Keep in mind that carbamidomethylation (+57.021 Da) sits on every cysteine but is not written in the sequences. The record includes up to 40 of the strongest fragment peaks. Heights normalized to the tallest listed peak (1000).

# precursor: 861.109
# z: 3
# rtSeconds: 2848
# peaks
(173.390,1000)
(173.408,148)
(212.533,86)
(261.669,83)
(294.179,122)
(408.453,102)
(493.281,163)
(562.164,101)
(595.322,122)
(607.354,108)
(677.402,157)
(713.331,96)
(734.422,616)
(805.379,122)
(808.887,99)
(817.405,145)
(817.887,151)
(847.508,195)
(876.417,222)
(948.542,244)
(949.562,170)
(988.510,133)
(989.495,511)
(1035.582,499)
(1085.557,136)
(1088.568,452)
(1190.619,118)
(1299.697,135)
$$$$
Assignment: YPNTTIN(+0.98)AIVTGDGQSTLGALQAFK
Certainty: 50%
Alternatives: YPN(+0.98)TTINAIVTGDGQSTLGALQAFK [35%]
The peaks do not settle the modification site.
From protein: Periplasmic binding protein domain-containing protein (FEAC_28220, A0A0D8FQN3) | Protein positions: 261-285 | Organism: Ferrimicrobium acidiphilum | Neutral mass: 2580.305 Da
Labelled peaks (top candidate): {"734.422": "y7", "989.495": "b9", "1035.582": "y10", "1088.568": "b10", "948.542": "y9", "876.417": "b8", "847.508": "y8", "493.281": "y4", "677.402": "y6", "805.379": "b7", "294.179": "y2"}

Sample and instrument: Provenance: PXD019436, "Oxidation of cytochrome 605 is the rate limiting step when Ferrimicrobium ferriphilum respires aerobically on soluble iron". Sample origin: Ferrimicrobium acidiphilum DSM 19497. Sample conditions: run type: fraction series; strain: DSM 19497; material: cells; fraction: basic reverse phase fraction 02. The proteins had been digested by trypsin. Fragmentation: HCD; instrument: Orbitrap Fusion.